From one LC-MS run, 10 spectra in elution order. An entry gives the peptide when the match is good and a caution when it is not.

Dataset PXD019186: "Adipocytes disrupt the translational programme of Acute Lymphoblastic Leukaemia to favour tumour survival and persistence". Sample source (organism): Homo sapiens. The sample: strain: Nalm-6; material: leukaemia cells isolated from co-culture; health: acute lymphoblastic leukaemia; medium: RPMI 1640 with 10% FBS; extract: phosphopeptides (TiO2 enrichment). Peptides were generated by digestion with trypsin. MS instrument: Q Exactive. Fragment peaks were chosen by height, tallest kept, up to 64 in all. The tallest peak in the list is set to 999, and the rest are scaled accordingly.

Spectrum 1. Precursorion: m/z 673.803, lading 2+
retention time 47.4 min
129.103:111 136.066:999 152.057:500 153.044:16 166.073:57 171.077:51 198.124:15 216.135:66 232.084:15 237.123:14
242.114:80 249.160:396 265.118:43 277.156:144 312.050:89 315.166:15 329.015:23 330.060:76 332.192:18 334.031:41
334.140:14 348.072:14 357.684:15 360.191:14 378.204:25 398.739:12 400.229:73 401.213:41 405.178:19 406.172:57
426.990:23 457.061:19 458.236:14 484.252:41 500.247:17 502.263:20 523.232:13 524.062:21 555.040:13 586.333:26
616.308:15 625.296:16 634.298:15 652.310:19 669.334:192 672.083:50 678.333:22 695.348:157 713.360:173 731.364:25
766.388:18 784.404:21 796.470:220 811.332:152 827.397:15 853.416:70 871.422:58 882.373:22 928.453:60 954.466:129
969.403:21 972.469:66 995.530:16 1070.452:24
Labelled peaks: 129.103 (y1-H2O) | 249.160 (a2) | 277.156 (b2) | 315.166 (y3-NH3) | 332.192 (y3) | 360.191 (b3-H2O) | 378.204 (b3) | 401.213 (y4-H3PO4) | 406.172 (y7^2+) | 502.263 (y5-H3PO4) | 616.308 (y6-H3PO4) | 713.360 (y7-H3PO4) | 784.404 (y8-H3PO4) | 811.332 (y7) | 871.422 (y9-H3PO4) | 882.373 (y8) | 969.403 (y9) | 972.469 (y10-H3PO4) | 1070.452 (y10)
Candidate: LYTSAPNTS(+79.97)QGK (prob. 90%); alternatively LYTSAPNT(+79.97)SQGK (prob. 10%)
Too few site-determining ions to place the modification firmly.
Monoisotopic mass: 1345.5915 Da; Intensity explained: 29%

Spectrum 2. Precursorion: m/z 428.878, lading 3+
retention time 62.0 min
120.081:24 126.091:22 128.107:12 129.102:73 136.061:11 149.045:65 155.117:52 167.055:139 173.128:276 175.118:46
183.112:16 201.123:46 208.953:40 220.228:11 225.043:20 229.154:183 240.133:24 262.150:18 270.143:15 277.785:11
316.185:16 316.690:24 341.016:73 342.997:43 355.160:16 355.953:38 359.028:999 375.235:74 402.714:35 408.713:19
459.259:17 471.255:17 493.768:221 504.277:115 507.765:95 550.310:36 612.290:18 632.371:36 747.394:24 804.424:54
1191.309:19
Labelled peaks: 173.128 (a2) | 175.118 (y1) | 183.112 (b2-H2O) | 201.123 (b2) | 262.150 (y2) | 270.143 (b3-H3PO4) | 316.690 (y5^2+) | 375.235 (y3) | 402.714 (y7^2+) | 459.259 (y8^2+) | 493.768 (y9-H3PO4^2+) | 504.277 (y4) | 550.310 (y10-H3PO4^2+) | 632.371 (y5) | 747.394 (y6) | 804.424 (y7)
Candidate: SLS(+79.97)LGDKEISR (prob. 99%)
Monoisotopic mass: 1283.6122 Da; Intensity explained: 34%

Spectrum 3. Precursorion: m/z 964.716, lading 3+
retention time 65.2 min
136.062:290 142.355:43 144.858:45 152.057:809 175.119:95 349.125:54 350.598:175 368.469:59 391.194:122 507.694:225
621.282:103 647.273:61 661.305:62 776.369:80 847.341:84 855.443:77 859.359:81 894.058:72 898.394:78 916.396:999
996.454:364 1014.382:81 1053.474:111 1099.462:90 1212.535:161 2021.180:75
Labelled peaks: 175.119 (y1) | 391.194 (y3) | 507.694 (y8^2+) | 621.282 (y5) | 776.369 (b7) | 916.396 (y8-H3PO4) | 996.454 (b9) | 1014.382 (y8) | 1053.474 (b10)
Candidate: RGPNYTSGYGTNSELS(+79.97)NPS(+79.97)ETESER (prob. 40%); alternatively RGPNYTSGYGTNS(+79.97)ELSNPS(+79.97)ETESER (prob. 30%); alternatively RGPNYTSGYGT(+79.97)NSELSNPS(+79.97)ETESER (prob. 15%); alternatively anything else (prob. 15%)
Too few site-determining ions to place the modification firmly.

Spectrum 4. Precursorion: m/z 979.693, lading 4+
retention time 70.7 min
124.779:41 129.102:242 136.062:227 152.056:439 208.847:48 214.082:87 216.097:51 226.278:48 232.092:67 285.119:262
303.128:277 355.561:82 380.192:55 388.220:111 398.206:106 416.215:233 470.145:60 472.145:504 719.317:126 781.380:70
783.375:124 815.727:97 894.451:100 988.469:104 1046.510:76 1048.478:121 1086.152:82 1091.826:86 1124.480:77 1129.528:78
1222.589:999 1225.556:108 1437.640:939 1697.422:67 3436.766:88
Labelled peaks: 129.102 (y1-H2O) | 214.082 (b3-H2O) | 216.097 (internal QS) | 232.092 (b3) | 285.119 (b4-H2O) | 303.128 (b4) | 388.220 (a5) | 398.206 (b5-H2O) | 416.215 (b5) | 719.317 (y14^2+) | 781.380 (y8) | 783.375 (y15^2+) | 815.727 (y23^3+) | 894.451 (y9) | 988.469 (y19^2+) | 1129.528 (b12-H3PO4) | 1225.556 (y12) | 1437.640 (y14)
Candidate: SGSALLQS(+79.97)QSSTEDPKDEPAELKPDSEDLSSQSSASK (prob. 25%); alternatively SGSALLQSQSST(+79.97)EDPKDEPAELKPDSEDLSSQSSASK (prob. 25%); alternatively SGSALLQSQS(+79.97)STEDPKDEPAELKPDSEDLSSQSSASK (prob. 20%); alternatively SGSALLQSQSS(+79.97)TEDPKDEPAELKPDSEDLSSQSSASK (prob. 20%)
Too few site-determining ions to place the modification firmly.

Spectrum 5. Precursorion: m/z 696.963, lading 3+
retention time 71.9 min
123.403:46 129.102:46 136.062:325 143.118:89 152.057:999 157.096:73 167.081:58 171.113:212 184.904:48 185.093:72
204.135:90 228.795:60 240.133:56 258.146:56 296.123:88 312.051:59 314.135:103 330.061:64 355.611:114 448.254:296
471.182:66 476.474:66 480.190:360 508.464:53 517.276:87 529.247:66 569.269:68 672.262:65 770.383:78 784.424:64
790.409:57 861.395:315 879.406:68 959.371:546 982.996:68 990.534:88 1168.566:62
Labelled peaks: 129.102 (y1-H2O) | 143.118 (a2) | 157.096 (internal PS-CO) | 167.081 (internal PS-H2O) | 171.113 (b2) | 185.093 (internal PS) | 204.135 (y2) | 240.133 (b3-H2O) | 258.146 (b3) | 296.123 (internal PSE-H2O) | 314.135 (internal PSE) | 448.254 (y4) | 471.182 (y8-H2O^2+) | 480.190 (y8^2+) | 517.276 (y5-H3PO4) | 861.395 (y8-H3PO4) | 959.371 (y8)
Candidate: VASMAQSAPSEAPSC(+57.02)S(+79.97)PFGK (prob. 85%); alternatively anything else (prob. 15%)
Monoisotopic mass: 2087.8693 Da; Intensity explained: 51%

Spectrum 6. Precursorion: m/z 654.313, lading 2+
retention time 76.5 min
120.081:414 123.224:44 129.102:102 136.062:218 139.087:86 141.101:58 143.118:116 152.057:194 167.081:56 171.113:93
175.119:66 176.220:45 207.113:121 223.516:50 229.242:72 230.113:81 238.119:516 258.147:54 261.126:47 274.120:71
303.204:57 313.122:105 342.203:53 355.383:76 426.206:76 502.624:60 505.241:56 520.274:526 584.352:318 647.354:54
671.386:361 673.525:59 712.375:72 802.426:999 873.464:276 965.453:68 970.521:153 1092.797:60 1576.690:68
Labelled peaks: 143.118 (a2) | 171.113 (b2) | 175.119 (y1) | 520.274 (y10-H3PO4^2+) | 584.352 (y5) | 671.386 (y6) | 802.426 (y7) | 873.464 (y8) | 970.521 (y9)
Candidate: GLS(+79.97)PAMSPALQR (prob. 99%)
Monoisotopic mass: 1306.6105 Da; Intensity explained: 48%

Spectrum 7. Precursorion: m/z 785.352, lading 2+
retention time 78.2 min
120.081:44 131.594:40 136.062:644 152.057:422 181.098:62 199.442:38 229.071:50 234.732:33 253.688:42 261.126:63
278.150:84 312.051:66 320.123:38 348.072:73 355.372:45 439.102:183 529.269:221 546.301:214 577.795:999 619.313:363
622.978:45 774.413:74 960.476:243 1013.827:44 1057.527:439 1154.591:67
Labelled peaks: 120.081 (immonium F) | 529.269 (y11^2+) | 546.301 (y6) | 577.795 (y12^2+) | 619.313 (y13-H3PO4^2+) | 774.413 (y8) | 960.476 (y10) | 1057.527 (y11) | 1154.591 (y12)
Candidate: FST(+79.97)PPGELDGGISGR (prob. 85%); alternatively anything else (prob. 15%)
Monoisotopic mass: 1568.6872 Da; Intensity explained: 57%

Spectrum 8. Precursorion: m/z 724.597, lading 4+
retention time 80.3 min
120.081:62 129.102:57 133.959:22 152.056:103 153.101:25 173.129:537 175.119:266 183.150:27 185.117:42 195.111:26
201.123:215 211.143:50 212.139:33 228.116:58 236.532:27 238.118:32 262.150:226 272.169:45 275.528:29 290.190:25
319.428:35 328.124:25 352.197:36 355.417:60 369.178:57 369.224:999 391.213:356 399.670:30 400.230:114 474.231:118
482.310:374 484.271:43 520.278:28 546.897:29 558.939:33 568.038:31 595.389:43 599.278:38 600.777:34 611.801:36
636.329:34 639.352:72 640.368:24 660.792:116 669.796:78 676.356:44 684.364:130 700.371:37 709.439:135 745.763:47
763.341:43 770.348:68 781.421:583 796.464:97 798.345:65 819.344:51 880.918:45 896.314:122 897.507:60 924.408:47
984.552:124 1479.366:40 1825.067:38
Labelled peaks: 173.129 (a2) | 175.119 (y1) | 183.150 (internal IP-CO) | 185.117 (y3^2+) | 195.111 (internal PP) | 201.123 (b2) | 211.143 (internal IP) | 272.169 (y2) | 352.197 (y3-NH3) | 369.224 (y3) | 482.310 (y4) | 484.271 (y9-NH3^2+) | 595.389 (y5) | 709.439 (y6) | 796.464 (y7) | 819.344 (b8-H3PO4) | 897.507 (y8) | 984.552 (y9)
Candidate: TVSS(+79.97)PPTS(+79.97)PRPGSAATVSASTSNIIPPR (prob. 20%); alternatively TVSS(+79.97)PPTSPRPGSAATVS(+79.97)ASTSNIIPPR (prob. 15%); alternatively TVSS(+79.97)PPTSPRPGS(+79.97)AATVSASTSNIIPPR (prob. 10%); alternatively TVSS(+79.97)PPTSPRPGSAAT(+79.97)VSASTSNIIPPR (prob. 10%); alternatively anything else (prob. 45%)
Too few site-determining ions to place the modification firmly.

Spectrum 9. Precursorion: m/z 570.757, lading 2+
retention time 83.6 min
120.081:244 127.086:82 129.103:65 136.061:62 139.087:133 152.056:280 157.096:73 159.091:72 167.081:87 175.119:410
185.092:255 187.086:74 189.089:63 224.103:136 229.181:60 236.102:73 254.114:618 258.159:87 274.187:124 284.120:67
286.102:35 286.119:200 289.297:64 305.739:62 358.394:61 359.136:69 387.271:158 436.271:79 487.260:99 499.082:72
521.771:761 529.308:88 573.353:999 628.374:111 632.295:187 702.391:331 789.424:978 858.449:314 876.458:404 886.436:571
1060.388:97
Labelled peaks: 157.096 (internal PS-CO) | 159.091 (immonium W) | 167.081 (b2-H3PO4) | 175.119 (y1) | 185.092 (internal PS) | 254.114 (b3-H3PO4) | 274.187 (y2) | 387.271 (y3) | 487.260 (y8^2+) | 521.771 (p-H3PO4^2+) | 573.353 (y4) | 702.391 (y5) | 789.424 (y6) | 858.449 (y7-H2O) | 876.458 (y7)
Candidate: S(+79.97)PSSEWLVR (prob. 99%)
Monoisotopic mass: 1139.5012 Da; Intensity explained: 65%

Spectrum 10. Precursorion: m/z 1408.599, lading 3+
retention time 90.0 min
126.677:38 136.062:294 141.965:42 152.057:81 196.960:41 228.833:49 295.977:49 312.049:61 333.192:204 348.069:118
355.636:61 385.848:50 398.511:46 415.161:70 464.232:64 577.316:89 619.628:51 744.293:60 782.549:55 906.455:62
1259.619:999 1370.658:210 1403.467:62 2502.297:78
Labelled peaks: 333.192 (y2) | 464.232 (y3) | 577.316 (y4) | 906.455 (y7) | 1259.619 (y10) | 1370.658 (y11-NH3)
Candidate: YGTELNQGDMKPPSYDS(+79.97)DEGNETEVQPQQNSQLMWK (prob. 15%); alternatively YGTELNQGDMKPPS(+79.97)YDSDEGNETEVQPQQNSQLMWK (prob. 15%); alternatively YGTELNQGDMKPPSYDSDEGNET(+79.97)EVQPQQNSQLMWK (prob. 10%); alternatively YGT(+79.97)ELNQGDMKPPSYDSDEGNETEVQPQQNSQLMWK (prob. 10%); alternatively anything else (prob. 50%)
Too few site-determining ions to place the modification firmly.